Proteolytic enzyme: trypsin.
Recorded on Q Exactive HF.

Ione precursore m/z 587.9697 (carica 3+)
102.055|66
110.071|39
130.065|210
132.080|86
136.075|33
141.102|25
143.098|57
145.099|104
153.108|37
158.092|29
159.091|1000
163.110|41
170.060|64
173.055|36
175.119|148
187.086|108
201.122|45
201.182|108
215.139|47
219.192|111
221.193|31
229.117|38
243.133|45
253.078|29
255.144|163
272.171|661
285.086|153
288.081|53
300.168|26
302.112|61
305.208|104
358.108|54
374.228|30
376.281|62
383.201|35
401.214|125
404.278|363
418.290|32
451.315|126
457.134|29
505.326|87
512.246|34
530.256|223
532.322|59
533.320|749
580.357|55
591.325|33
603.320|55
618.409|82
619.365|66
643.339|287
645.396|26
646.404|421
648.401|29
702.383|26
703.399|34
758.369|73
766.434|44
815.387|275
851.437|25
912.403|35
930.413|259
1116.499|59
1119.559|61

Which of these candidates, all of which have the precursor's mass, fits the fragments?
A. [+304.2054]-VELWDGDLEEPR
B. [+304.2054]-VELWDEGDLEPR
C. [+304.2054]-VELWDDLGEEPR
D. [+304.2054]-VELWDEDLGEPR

(A)

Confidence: 99%
Matched peaks: {"immonium E": 102.055, "y1-NH3": 158.092, "immonium W": 159.091, "int(DG)": 173.055, "y1": 175.119, "int(DL-CO)": 201.122, "int(EL-CO)": 215.139, "int(DL)": 229.117, "int(EL)": 243.133, "y2-NH3": 255.144, "y2": 272.171, "int(DGD)": 288.081, "int(LW)": 300.168, "int(WD)": 302.112, "a1": 376.281, "y3-H2O": 383.201, "y3": 401.214, "b1": 404.278, "a2": 505.326, "y4-H2O": 512.246, "y4": 530.256, "b2": 533.320, "a3": 618.409, "y5": 643.339, "b3": 646.404, "y6": 758.369, "y7": 815.387, "y8-H2O": 912.403, "y8": 930.413, "y9": 1116.499, "b7": 1119.559}